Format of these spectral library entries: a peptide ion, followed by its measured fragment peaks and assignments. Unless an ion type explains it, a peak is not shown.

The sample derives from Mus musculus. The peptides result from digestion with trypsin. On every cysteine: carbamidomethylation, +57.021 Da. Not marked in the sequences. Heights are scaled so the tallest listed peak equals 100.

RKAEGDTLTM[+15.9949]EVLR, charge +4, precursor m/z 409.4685
102.0554|27 (imm. E)
104.0533|11 (imm. M)
158.0928|13 (y1-NH3)
175.1190|100 (y1)
271.1760|13 (y2-NH3)
288.2029|53 (y2)
370.6873|42 (b7-H2O(2+))
379.6923|31 (b7(2+))
387.2712|41 (y3)
393.4690|17 (p-CH4SO(4+))
393.7195|15 (p-CH4SO(4+) 13C)
436.2309|14 (b8(2+))
477.7539|20 (b9-H2O(2+))
498.3074|22 (y4-H2O)
516.3141|66 (y4)
663.3500|17 (y5)
700.3987|11 (y6-CH4SO)
740.3695|12 (b7-H2O)
758.3765|13 (b7)
Match probability: 99%

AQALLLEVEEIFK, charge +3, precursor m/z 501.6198
102.0552|70 (imm. E)
120.0810|31 (imm. F)
129.1024|28 (y1-H2O)
130.0861|16 (y1-NH3)
147.1127|42 (y1)
157.1335|17 (int(AL-CO))
183.0764|18 (b2-NH3)
185.1283|34 (int(AL))
199.1800|15 (int(LL-CO))
200.1026|62 (b2)
201.1230|21 (int(EV-CO))
211.1077|8 (int(EV-H2O))
215.1390|15 (int(LE-CO))
227.1751|13 (int(LL))
229.1197|24 (int(EV))
241.0815|10 (int(EE-H2O))
243.1331|22 (int(LE))
259.0917|43 (int(EE))
271.1396|87 (b3)
276.1708|13 (y2-H2O)
294.1807|100 (y2)
298.2127|38 (int(ALL))
313.1865|29 (int(QAL))
340.1495|14 (int(EVE-H2O))
354.1638|11 (int(EEI-H2O))
356.2265|22 (a4)
358.1598|40 (int(EVE))
367.1975|7 (b4-NH3)
372.1771|23 (int(EEI))
384.2245|66 (b4)
407.2654|34 (y3)
411.2958|7 (int(ALLL))
426.2711|12 (int(QALL))
469.3135|27 (a5)
471.2451|10 (int(LEVE))
480.2825|7 (b5-NH3)
487.2023|15 (int(EVEE))
497.3082|51 (b5)
518.2968|12 (y4-H2O)
536.3080|41 (y4)
610.3909|15 (b6)
647.3373|23 (y5-H2O)
665.3506|88 (y5)
764.4177|67 (y6)
875.4495|26 (y7-H2O)
893.4567|46 (y7)
1006.5411|8 (y8)
Match probability: 99%

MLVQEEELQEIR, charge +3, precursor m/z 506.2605
101.0713|19 (imm. Q)
102.0553|46 (imm. E)
104.0525|13 (imm. M)
175.1191|57 (y1)
217.1370|48 (a2)
228.1319|14 (int(VQ))
242.1481|9 (int(LQ))
245.1314|42 (b2)
258.1064|14 (int(QE))
264.1483|8 (y4-H2O(2+))
288.2029|48 (y2)
344.2000|18 (b3)
357.1744|8 (int(VQE))
388.1327|7 (int(EEE))
417.2452|53 (y3)
472.2597|7 (b4)
527.2897|7 (y4-H2O)
528.2773|31 (y4-NH3)
545.3038|100 (y4)
601.2935|11 (b5)
658.3878|36 (y5)
730.3397|8 (b6)
787.4273|23 (y6)
859.3737|11 (b7)
916.4567|8 (y7)
1045.4998|11 (y8)
Match probability: 99%